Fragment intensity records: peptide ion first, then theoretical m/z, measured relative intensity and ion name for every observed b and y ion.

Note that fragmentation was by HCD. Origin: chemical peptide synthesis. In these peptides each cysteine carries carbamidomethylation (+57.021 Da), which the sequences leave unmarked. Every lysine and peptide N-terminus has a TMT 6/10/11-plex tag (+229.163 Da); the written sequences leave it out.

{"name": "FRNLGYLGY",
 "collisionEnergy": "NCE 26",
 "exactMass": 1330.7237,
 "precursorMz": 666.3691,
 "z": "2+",
 "x": [182.081,239.103,352.187,490.779,547.321,575.832,817.488,980.552,1093.636],
 "i": [0.200,0.340,0.110,0.270,0.780,1.000,0.130,0.330,0.170],
 "ann": ["y1","y2","y3","b6^2","b7^2","b8^2","b5","b6","b7"]}

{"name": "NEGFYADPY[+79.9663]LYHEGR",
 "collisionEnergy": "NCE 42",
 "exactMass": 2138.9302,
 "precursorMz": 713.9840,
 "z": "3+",
 "x": [175.119,181.095,232.140,249.625,331.156,344.213,361.183,473.256,498.242,509.213,530.277,557.740,661.305,677.346,774.389,840.409,911.446,1017.419,1026.473,1114.472],
 "i": [0.300,0.040,0.350,0.080,0.050,0.220,0.280,0.280,0.450,0.040,0.830,0.300,0.450,1.000,0.290,0.320,0.130,0.160,0.350,0.270],
 "ann": ["y1","y3^2","y2","y4^2","y5^2","b1","y3","b2","y4","y7^2","b3","y8^2","y5","b4","y6","b5","b6","y7","b7","y8"]}

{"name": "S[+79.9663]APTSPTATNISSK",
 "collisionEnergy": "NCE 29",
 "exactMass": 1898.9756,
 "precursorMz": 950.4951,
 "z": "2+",
 "x": [376.276,397.169,463.308,468.206,550.340,574.330,617.846,663.424,666.306,716.896,752.414,753.338,777.467,850.391,878.514,949.552,1022.476,1050.599,1147.652,1234.684,1237.566,1335.732,1350.650,1432.785,1503.822],
 "i": [0.380,1.000,0.360,0.410,0.710,0.070,0.040,0.220,0.070,0.140,0.050,0.100,0.250,0.020,0.320,0.220,0.020,0.050,0.680,0.200,0.030,0.040,0.040,0.630,0.240],
 "ann": ["y1","b1","y2","b2","y3","y9^2","y10^2","y4","b4","y12^2","y13^2","b5","y5","b6","y6","y7","b8","y8","y9","y10","b10","y11","b11","y12","y13"]}